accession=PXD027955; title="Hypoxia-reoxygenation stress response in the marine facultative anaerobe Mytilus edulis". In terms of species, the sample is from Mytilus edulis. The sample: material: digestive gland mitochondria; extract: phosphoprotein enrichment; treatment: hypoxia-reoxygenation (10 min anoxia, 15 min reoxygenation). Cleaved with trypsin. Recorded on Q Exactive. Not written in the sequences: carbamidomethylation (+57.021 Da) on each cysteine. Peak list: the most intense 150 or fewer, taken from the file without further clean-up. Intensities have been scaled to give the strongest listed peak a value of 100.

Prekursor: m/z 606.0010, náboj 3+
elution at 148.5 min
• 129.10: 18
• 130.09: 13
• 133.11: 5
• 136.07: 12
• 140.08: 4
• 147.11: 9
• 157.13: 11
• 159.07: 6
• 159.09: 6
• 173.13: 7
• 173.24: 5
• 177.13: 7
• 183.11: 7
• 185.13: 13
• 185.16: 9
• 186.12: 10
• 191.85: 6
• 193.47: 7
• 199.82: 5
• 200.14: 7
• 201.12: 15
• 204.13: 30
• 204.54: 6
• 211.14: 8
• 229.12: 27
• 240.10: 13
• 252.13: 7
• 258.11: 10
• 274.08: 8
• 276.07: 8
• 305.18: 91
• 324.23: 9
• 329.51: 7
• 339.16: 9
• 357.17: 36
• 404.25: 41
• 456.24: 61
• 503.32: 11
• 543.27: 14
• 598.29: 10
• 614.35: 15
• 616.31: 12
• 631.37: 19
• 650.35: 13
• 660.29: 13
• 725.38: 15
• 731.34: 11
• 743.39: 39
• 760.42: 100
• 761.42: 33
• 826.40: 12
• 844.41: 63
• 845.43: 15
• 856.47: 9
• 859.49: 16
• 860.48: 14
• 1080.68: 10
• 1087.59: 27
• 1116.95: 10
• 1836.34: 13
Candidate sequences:
  LALGCTIDLVEQVVTGK 99%
Mods: only the fixed ones
Formula: C79H138N20O26S
Theoretical neutral mass: 1814.9812 Da
Explained intensity: 75%
Species: Mytilus edulis
Precursor neutral mass: 1814.981 Da
Order taken from the database: L1-A2, L3-T6
What each peak is: 129.10 = y1-H2O | 130.09 = y1-NH3 | 147.11 = y1 | 157.13 = a2 | 159.07 = int. TG | 173.13 = int. VT-CO | 183.11 = int. VT-H2O | 185.13 = b2 | 186.12 = y2-H2O | 201.12 = int. VT | 204.13 = y2 | 229.12 = int. ID | 240.10 = int. EQ-H2O | 258.11 = int. EQ | 305.18 = y3 | 339.16 = int. VEQ-H2O | 357.17 = int. VEQ | 404.25 = y4 | 456.24 = int. VEQV | 503.32 = y5 | 614.35 = y6-NH3 | 616.31 = b6 | 631.37 = y6 | 743.39 = y7-NH3 | 760.42 = y7 | 761.42 = y7 M+1 | 826.40 = b8-H2O | 844.41 = b8 | 845.43 = b8 M+1 | 859.49 = y8 | 1087.59 = y10